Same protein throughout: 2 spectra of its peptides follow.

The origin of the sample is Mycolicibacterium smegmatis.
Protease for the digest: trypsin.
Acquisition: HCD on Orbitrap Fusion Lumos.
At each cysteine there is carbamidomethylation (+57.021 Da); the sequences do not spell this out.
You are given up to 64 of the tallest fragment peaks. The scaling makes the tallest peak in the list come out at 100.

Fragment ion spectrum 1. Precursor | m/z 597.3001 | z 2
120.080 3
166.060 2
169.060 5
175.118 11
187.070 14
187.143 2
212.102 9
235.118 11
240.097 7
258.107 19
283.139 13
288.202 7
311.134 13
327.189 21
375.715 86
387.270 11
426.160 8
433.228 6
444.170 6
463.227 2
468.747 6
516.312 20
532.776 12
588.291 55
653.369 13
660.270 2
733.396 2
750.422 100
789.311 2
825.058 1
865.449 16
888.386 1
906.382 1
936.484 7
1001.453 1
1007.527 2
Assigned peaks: 175.12: y1 +R, 288.20: y2 +L, 387.27: y3 +V, 516.31: y4 +E, 653.37: y5 +H, 327.19: y5++, 750.42: y6 +P, 375.72: y6++, 865.45: y7 +D, 433.23: y7++, 936.48: y8 +A, 468.75: y8++, 1007.53: y9 +A, 532.78: y10++ +G, 187.07: b2 +EG, 258.11: b3 +A, 444.17: b5 +AD, 733.40: y6-NH3, 169.06: b2-H2O, 240.10: b3-H2O, 311.13: b4-H2O, 426.16: b5-H2O, 660.27: b7-H2O, 789.31: b8-H2O, 888.39: b9-H2O, 588.29: p-H2O++, 235.12: internal PH, 463.23: internal PHEV
ID: EGAADPHEVLR
Reliability: confident, 99%

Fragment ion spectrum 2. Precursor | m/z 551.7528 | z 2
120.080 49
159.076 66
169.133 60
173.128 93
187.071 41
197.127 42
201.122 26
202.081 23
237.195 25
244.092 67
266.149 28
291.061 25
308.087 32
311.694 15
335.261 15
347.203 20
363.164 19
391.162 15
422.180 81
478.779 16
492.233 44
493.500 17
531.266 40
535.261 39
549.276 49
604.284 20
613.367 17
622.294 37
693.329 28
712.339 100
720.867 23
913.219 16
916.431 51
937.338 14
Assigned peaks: 347.20: y3 +ATR, 549.28: y4 +W(+15.99), 712.34: y5 +Y, 916.43: y7 +GF, 187.07: b2 +DA, 244.09: b3 +G, 391.16: b4 +F, 531.27: y4-H2O, 159.08: a2, 363.16: a4, 120.08: imm. F
ID: DAGFYW(+15.99)ATR
Reliability: fairly confident, 90%

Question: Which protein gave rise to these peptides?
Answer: DNA-directed RNA polymerase subunit beta' (rpoC, A0QS66).

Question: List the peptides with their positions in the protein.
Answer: DAGFYWATR (717-725), EGAADPHEVLR (1114-1124).

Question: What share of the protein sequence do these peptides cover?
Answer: A total of 20 of 1317 residues (2%).